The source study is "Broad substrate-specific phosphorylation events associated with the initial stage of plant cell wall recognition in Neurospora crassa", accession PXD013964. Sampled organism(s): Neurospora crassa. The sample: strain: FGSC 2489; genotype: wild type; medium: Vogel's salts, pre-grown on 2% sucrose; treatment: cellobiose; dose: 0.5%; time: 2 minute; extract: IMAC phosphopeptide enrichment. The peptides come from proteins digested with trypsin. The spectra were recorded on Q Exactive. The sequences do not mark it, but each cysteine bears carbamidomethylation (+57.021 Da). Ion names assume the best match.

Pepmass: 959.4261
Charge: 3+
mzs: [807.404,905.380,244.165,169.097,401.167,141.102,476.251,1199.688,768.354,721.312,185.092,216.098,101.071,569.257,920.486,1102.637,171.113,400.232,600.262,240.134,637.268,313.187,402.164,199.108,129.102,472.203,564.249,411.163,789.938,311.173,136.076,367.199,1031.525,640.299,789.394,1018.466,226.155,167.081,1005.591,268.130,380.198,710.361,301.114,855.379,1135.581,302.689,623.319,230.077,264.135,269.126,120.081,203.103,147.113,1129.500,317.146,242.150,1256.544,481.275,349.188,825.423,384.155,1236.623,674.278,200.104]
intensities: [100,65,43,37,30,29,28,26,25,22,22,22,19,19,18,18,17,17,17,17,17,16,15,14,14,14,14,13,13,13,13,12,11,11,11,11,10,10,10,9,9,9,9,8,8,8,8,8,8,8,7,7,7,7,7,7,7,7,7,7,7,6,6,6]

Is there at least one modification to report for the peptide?
Yes, report phosphorylation on S25.

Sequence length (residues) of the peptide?
Its length is 27 residues.

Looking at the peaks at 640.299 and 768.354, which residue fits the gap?
A difference of 128.055 is observed; it matches glutamine (Q), residue mass 128.059.

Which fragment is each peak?
101.071: imm. Q; 120.081: imm. F; 129.102: y1-H2O; 136.076: imm. Y; 141.102: a2; 147.113: y1; 167.081: int PS-H2O; 169.097: b2; 171.113: int PT-CO; 185.092: int PS; 199.108: int PT; 200.104: int AQ; 203.103: int TT; 216.098: int QS; 226.155: y2-H2O; 230.077: int DN; 242.150: int QL; 244.165: y2; 301.114: int ADN; 313.187: y3-H3PO4; 317.146: int TSQ; 349.188: b4-H2O; 367.199: b4; 401.167: int PTSD; 402.164: int SDAQ; 411.163: y3; 472.203: int PTSDA; 476.251: y4-H3PO4; 569.257: b6; 600.262: int PTSDAQ; 623.319: y5-H3PO4; 640.299: b7; 710.361: y6-H3PO4; 768.354: b8; 807.404: y7-H3PO4; 855.379: b9; 905.380: y7; 920.486: y8-H3PO4; 1018.466: y8; 1129.500: y9-NH3; 1135.581: y10-H3PO4; 1236.623: y11-H3PO4; 1256.544: b13

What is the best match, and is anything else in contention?
PAPTSDAQSSQADNATTSQLPSFYS[Phospho]PK
How sure: almost certain, 99%

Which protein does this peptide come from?
GTP cyclohydrolase II (rib-4, Q1K5V5), residues 3 to 29.

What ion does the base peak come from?
m/z 807.404, ion y7-H3PO4, the last 7 residues (PSFYSPK), charge 1+ after loss of phosphoric acid.